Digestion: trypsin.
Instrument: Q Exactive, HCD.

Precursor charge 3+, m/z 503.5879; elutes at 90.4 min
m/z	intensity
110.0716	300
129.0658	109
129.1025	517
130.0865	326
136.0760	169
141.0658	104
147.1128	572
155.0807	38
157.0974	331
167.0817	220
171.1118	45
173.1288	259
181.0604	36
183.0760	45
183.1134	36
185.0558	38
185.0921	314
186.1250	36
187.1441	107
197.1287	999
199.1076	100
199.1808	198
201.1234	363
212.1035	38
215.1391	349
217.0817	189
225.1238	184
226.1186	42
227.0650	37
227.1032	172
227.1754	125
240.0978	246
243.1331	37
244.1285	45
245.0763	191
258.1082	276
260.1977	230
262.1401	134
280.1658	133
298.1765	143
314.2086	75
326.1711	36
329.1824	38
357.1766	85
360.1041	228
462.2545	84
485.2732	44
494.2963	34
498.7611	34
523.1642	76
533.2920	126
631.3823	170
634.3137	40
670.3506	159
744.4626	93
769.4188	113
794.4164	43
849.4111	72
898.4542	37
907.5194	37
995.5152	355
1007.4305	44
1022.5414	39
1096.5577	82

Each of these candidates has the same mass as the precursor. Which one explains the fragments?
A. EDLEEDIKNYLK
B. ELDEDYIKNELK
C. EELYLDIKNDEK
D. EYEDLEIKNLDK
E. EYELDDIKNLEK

Option B, ELDEDYIKNELK. Per candidate, the matched b and y ions number 4 for A, 7 for B, 1 for C, 2 for D and 3 for E.

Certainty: almost certain
Interpreted peaks:
| m/z | ion |
|---|---|
| 129.10 | y1-H2O |
| 130.09 | y1-NH3 |
| 136.08 | imm Y |
| 147.11 | y1 |
| 215.14 | a2 |
| 225.12 | b2-H2O |
| 243.13 | b2 |
| 260.20 | y2 |
| 357.18 | internal NEL |
| 360.10 | internal DED |
| 485.27 | y4-H2O |
| 523.16 | internal DEDY |
| 631.38 | y5 |
| 744.46 | y6 |
| 907.52 | y7 |
| 1022.54 | y8 |